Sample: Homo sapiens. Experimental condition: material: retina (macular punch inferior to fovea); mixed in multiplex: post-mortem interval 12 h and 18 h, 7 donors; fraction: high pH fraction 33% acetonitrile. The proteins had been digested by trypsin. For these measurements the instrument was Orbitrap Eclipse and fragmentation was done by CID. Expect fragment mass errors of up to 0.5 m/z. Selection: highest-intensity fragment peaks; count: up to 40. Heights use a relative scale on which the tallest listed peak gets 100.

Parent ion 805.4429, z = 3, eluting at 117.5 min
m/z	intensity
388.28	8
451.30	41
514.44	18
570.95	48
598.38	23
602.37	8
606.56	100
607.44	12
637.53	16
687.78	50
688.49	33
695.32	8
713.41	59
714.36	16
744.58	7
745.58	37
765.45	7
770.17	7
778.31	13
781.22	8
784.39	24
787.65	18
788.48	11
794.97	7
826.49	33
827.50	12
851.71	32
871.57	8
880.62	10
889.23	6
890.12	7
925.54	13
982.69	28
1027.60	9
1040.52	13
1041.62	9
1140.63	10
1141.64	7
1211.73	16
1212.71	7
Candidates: {"[TMTpro]-ITFVDFLAYDVLDM[Oxidation]K[TMTpro]": "confident, 99%"}
Molecular formula: C101[13C]14H178N18[15N]4O31S | Calculated mass: 2413.3100 Da | Mass error: -1.3 ppm | Explained intensity: 78% | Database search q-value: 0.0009 | Protein: Glutathione S-transferase Mu 5 (GSTM5, P46439) | Position in protein: 153-167 | Neutral mass: 2413.307 Da
Interpreted peaks: 606.56 [b8^2], 713.41 [y3], 687.78 [b9^2], 570.95 [b7^2], 451.30 [y1], 745.58 [b10^2], 826.49 [y4], 851.71 [b12^2], 982.69 [b14^2], 598.38 [y2], 514.44 [b6^2], 714.36 [y3 isotope], 1211.73 [b8], 925.54 [y5], 1040.52 [y6], 827.50 [y4 isotope], 880.62 [b5], 1140.63 [b7], 1041.62 [y6 isotope], 1027.60 [b6], 695.32 [y3-18], 602.37 [y7^2], 794.97 [b11^2], 765.45 [b4], 1212.71 [b8 isotope], 1141.64 [b7 isotope]